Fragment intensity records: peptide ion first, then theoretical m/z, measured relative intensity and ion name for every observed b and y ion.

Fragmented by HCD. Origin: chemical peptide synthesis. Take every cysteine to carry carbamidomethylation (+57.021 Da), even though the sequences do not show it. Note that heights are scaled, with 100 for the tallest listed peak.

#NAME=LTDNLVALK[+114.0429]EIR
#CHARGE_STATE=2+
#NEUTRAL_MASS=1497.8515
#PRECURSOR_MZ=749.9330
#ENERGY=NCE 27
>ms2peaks
175.119  22 "y1"
215.139  17 "b2"
288.203  9 "y2"
417.246  15 "y3"
444.209  23 "b4"
557.293  28 "b5"
642.867  9 "y10^2"
656.361  12 "b6"
659.383  20 "y4"
693.391  6 "y11^2"
727.398  5 "b7"
772.468  28 "y5"
840.483  5 "b8"
843.505  100 "y6"
942.573  89 "y7"
1055.657  11 "y8"
1169.700  6 "y9"
1284.727  14 "y10"

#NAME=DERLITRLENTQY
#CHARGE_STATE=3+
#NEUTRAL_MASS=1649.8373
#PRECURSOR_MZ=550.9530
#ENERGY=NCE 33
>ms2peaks
182.081  100 "y1"
245.077  2 "b2"
310.140  2 "y2"
314.177  2 "b5^2"
401.178  4 "b3"
442.751  10 "b7^2"
499.293  6 "b8^2"
514.262  8 "b4"
563.814  37 "b9^2"
620.836  54 "b10^2"
627.346  3 "b5"
671.360  31 "b11^2"
735.389  39 "b12^2"

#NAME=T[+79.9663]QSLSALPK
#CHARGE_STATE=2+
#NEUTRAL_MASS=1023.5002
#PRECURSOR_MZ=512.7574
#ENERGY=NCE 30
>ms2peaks
147.113  16 "y1"
244.166  100 "y2"
310.080  3 "b2"
357.250  10 "y3"
428.287  8 "y4"
515.319  34 "y5"
628.403  23 "y6"
715.435  39 "y7"
843.493  6 "y8"

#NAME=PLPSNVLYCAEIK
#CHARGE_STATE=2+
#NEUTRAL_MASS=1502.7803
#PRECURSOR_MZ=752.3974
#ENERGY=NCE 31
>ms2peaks
147.113  25 "y1"
211.144  49 "b2"
260.197  25 "y2"
308.197  2 "b3"
389.239  8 "y3"
395.229  2 "b4"
460.277  15 "y4"
509.272  3 "b5"
608.340  6 "b6"
620.307  42 "y5"
647.329  81 "y11^2"
703.871  10 "y12^2"
721.424  1 "b7"
783.371  83 "y6"
884.488  1 "b8"
896.455  91 "y7"
995.523  26 "y8"
1044.518  1 "b9"
1109.566  32 "y9"
1196.598  44 "y10"
1244.598  2 "b11"
1293.651  100 "y11"
1406.735  4 "y12"

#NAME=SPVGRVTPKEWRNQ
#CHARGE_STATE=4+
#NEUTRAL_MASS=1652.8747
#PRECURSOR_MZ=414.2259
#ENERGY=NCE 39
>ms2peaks
147.076  20 "y1"
185.092  17 "b2"
261.119  14 "y2"
417.220  34 "y3"
430.722  4 "y6^2"
457.581  2 "y11^3"
479.249  8 "y7^2"
490.604  9 "y12^3"
497.283  4 "b5"
529.773  1 "y8^2"
596.352  2 "b6"
603.300  100 "y4"
685.868  15 "y11^2"
732.342  77 "y5"
735.402  16 "y12^2"
860.437  17 "y6"
957.490  12 "y7"
1058.538  2 "y8"
1157.606  2 "y9"

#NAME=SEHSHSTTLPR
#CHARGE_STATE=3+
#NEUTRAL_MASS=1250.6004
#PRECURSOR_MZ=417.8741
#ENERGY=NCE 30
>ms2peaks
175.119  17 "y1"
217.082  19 "b2"
272.172  61 "y2"
289.620  33 "b5^2"
333.136  17 "b6^2"
354.141  13 "b3"
385.256  36 "y3"
434.183  2 "b8^2"
441.173  10 "b4"
449.741  16 "y8^2"
486.303  100 "y4"
518.270  30 "y9^2"
578.232  14 "b5"
582.791  2 "y10^2"
587.351  57 "y5"
665.264  3 "b6"
674.383  62 "y6"
811.442  20 "y7"
867.359  2 "b8"
898.474  17 "y8"

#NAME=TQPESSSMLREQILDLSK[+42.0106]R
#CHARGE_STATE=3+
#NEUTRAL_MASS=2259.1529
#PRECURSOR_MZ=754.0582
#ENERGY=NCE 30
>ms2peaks
175.119  2 "y1"
230.114  18 "b2"
432.257  1 "y3"
545.341  8 "y4"
650.373  2 "y10^2"
660.367  3 "y5"
706.915  2 "y11^2"
772.435  2 "y12^2"
773.452  3 "y6"
815.951  3 "y13^2"
859.467  5 "y14^2"
886.536  1 "y7"
902.983  21 "y15^2"
967.504  9 "y16^2"
1016.031  100 "y17^2"
1487.716  2 "b13"

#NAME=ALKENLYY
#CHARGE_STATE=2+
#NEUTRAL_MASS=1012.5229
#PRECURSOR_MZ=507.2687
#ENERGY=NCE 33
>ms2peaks
182.081  100 "y1"
185.128  7 "b2"
313.223  3 "b3"
345.145  30 "y2"
442.266  8 "b4"
556.309  37 "b5"
669.393  82 "b6"
829.409  15 "y6"
832.456  14 "b7"
942.493  1 "y7"

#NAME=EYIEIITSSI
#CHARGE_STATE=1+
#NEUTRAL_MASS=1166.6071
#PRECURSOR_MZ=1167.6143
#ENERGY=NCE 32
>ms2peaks
219.134  5 "y2"
293.113  40 "b2"
306.166  5 "y3"
406.197  58 "b3"
407.214  3 "y4"
520.298  4 "y5"
535.240  100 "b4"
648.324  57 "b5"
761.408  9 "b6"
862.456  6 "b7"

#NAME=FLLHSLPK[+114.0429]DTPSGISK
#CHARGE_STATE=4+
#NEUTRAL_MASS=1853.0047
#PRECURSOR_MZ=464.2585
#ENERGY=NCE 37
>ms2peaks
147.113  53 "y1"
234.145  94 "y2"
256.155  7 "b4^2"
261.160  26 "b2"
294.671  33 "y6^2"
299.671  4 "b5^2"
347.229  12 "y3"
404.250  43 "y4"
491.282  68 "y5"
511.303  15 "b4"
572.304  27 "y10^2"
588.335  100 "y6"
598.335  25 "b5"
689.383  23 "y7"
711.419  19 "b6"
804.410  15 "y8"
808.472  2 "b7"
1046.548  3 "y9"

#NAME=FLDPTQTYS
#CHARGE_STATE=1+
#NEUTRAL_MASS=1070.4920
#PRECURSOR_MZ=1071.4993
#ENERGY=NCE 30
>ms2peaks
261.160  22 "b2"
376.187  100 "b3"
473.239  20 "b4"
498.219  30 "y4"
574.287  20 "b5"
696.320  100 "y6"
702.346  52 "b6"
803.393  54 "b7"

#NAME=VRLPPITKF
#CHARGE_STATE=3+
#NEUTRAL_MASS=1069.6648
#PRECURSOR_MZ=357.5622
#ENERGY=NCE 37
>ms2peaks
166.086  3 "y1"
185.134  5 "b3^2"
233.660  4 "b4^2"
256.177  67 "b2"
294.181  16 "y2"
369.261  100 "b3"
395.229  17 "y3"
466.314  4 "b4"
508.313  3 "y4"
605.366  3 "y5"

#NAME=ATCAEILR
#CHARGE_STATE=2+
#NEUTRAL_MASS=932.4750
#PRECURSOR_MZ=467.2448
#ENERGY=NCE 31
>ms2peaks
173.092  25 "b2"
175.119  21 "y1"
288.203  16 "y2"
333.123  5 "b3"
381.202  20 "y6^2"
401.287  28 "y3"
431.726  5 "y7^2"
530.330  57 "y4"
601.367  97 "y5"
761.397  100 "y6"
862.445  4 "y7"

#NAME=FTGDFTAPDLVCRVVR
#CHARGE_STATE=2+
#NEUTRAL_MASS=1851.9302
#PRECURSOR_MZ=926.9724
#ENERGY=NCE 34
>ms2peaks
175.119  57 "y1"
249.123  22 "b2"
274.187  7 "y2"
373.256  8 "y3"
421.172  29 "b4"
529.357  4 "y4"
557.313  21 "y9^2"
568.240  5 "b5"
592.832  14 "y10^2"
643.356  7 "y11^2"
669.288  6 "b6"
689.388  3 "y5"
716.890  100 "y12^2"
740.325  7 "b7"
774.404  6 "y13^2"
788.456  2 "y6"
802.914  7 "y14^2"
853.438  9 "y15^2"
901.540  21 "y7"
952.405  4 "b9"
1113.620  15 "y9"
1184.657  5 "y10"
1285.704  4 "y11"
1480.689  3 "b13"
1678.826  5 "b15"